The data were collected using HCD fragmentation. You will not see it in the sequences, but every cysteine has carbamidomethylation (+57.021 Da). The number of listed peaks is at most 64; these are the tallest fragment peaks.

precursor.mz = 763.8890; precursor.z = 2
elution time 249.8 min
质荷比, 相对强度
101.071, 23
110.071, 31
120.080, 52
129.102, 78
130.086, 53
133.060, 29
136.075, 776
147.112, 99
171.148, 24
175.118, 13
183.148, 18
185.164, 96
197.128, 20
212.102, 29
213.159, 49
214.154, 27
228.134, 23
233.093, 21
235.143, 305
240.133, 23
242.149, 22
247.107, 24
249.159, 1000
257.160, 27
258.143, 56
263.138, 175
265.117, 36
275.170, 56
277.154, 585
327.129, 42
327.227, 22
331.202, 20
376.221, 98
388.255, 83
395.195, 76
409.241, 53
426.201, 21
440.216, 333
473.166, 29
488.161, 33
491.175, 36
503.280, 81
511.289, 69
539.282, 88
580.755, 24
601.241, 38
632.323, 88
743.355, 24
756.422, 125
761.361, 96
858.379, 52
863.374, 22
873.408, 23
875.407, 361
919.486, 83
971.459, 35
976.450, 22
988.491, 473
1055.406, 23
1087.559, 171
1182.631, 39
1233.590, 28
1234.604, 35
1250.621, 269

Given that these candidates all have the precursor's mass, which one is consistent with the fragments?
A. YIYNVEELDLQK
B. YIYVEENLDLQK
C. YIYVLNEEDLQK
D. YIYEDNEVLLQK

C fits best. Count the b and y ions that match: 8 for A, 10 for B, 13 for C and 7 for D.

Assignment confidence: confident, 99%
Fragment matches:
101.071  immonium Q
129.102  y1-H2O
130.086  y1-NH3
136.075  immonium Y
147.112  y1
185.164  int(VL-CO)
213.159  int(VL)
214.154  int(LQ-CO)
228.134  int(LN)
235.143  int(YV-CO)
242.149  int(LQ)
249.159  a2
257.160  y2-H2O
258.143  y2-NH3
263.138  int(YV)
275.170  y2
277.154  b2
376.221  int(IYV)
388.255  y3
440.216  b3
488.161  int(NEED)
503.280  y4
511.289  a4
539.282  b4
632.323  y5
743.355  y6-H2O
761.361  y6
858.379  y7-NH3
875.407  y7
971.459  y8-NH3
988.491  y8
1087.559  y9
1233.590  y10-NH3
1234.604  b10-H2O
1250.621  y10